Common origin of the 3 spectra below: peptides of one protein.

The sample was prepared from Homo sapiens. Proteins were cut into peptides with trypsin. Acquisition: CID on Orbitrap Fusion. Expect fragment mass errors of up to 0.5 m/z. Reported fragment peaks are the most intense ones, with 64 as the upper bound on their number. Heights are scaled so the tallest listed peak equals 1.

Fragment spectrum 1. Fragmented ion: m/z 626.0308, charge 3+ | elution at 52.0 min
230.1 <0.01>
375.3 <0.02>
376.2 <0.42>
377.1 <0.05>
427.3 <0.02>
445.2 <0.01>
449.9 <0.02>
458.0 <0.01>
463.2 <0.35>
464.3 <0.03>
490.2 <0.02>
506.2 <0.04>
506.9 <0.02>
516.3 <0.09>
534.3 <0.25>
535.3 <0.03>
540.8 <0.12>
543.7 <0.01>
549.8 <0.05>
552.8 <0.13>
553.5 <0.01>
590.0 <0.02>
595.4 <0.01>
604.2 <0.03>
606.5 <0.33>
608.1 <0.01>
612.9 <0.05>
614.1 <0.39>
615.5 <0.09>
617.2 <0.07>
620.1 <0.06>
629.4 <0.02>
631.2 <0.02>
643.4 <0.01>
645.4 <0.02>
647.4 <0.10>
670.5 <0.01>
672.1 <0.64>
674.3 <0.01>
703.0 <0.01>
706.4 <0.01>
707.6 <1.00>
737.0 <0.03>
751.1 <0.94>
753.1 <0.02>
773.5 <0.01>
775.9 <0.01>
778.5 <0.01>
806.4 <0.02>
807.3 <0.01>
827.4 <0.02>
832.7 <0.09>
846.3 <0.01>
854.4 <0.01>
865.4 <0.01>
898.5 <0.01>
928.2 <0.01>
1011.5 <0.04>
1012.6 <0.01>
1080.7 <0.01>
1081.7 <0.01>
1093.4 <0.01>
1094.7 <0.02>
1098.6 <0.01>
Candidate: [TMT6plex]-NTWPVAISMLASK[TMT6plex]
Estimated confidence: 0.99
Marked peaks:
m/z 376.2: y1
m/z 463.2: y2
m/z 534.3: y3
m/z 647.4: y4
m/z 631.2: b3
m/z 449.9: b6^2
m/z 1011.5: b7
m/z 506.2: b7^2
m/z 549.8: b8^2
m/z 615.5: b9^2
m/z 672.1: b10^2
m/z 707.6: b11^2
m/z 751.1: b12^2
m/z 427.3: b2-H2O
m/z 540.8: b8-H2O^2
m/z 606.5: b9-H2O^2
m/z 516.3: y8-H2O^2 or y3-H2O
m/z 620.1: precursor-H2O^3
m/z 377.1: y1 13C
m/z 464.3: y2 13C
m/z 535.3: y3 13C
m/z 1012.6: b7 13C

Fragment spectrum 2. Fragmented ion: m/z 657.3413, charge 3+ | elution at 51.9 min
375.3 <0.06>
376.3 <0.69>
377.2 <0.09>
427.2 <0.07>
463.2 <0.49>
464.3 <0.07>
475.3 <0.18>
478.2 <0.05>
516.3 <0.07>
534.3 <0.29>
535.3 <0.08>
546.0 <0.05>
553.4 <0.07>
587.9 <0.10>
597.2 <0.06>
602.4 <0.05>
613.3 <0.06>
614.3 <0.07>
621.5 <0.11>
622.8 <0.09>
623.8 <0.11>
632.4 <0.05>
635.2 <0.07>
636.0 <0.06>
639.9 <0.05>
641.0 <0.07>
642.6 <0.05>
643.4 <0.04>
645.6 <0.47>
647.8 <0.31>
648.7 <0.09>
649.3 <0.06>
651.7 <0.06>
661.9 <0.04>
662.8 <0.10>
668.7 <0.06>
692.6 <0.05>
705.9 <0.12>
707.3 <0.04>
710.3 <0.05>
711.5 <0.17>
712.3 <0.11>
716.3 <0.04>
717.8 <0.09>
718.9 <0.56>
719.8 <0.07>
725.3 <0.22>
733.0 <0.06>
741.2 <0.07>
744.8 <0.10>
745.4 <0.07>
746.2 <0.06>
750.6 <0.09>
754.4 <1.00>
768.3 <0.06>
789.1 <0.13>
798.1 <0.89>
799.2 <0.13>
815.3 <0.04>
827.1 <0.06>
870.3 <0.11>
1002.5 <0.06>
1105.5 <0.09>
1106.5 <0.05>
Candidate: YC[Carbamidomethyl]NTWPVAISMLASK[TMT6plex]
Estimated confidence: 0.99
Marked peaks:
m/z 376.3: y1
m/z 463.2: y2
m/z 534.3: y3
m/z 623.8: y10^2
m/z 716.3: y11^2
m/z 725.3: b5
m/z 1105.5: b9
m/z 553.4: b9^2
m/z 718.9: b12^2
m/z 754.4: b13^2
m/z 798.1: b14^2
m/z 707.3: b5-H2O
m/z 587.9: b10-H2O^2
m/z 789.1: b14-H2O^2
m/z 377.2: y1 13C
m/z 464.3: y2 13C
m/z 535.3: y3 13C
m/z 1106.5: b9 13C

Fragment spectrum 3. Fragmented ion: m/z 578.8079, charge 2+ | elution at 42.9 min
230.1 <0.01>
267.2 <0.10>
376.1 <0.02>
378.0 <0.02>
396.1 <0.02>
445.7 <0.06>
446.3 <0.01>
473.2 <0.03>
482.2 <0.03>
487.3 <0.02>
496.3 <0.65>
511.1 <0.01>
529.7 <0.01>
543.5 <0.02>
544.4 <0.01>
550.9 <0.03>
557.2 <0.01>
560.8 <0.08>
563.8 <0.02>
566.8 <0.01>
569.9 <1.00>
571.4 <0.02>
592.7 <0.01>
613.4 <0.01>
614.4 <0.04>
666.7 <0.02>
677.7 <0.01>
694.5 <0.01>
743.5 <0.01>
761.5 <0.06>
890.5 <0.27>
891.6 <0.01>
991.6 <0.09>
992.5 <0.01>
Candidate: [TMT6plex]-ALEAFETF
Estimated confidence: 0.99
Marked peaks:
m/z 267.2: y2
m/z 761.5: b5
m/z 890.5: b6
m/z 991.6: b7
m/z 569.9: precursor-H2O^2
m/z 891.6: b6 13C
m/z 992.5: b7 13C

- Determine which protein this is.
  Sorbitol dehydrogenase (SORD, Q00796).

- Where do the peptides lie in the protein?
  YCNTWPVAISMLASK (300-314), NTWPVAISMLASK (302-314), ALEAFETF (331-338).

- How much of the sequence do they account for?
  The peptides include 23 of the 357 residues of the protein (6%).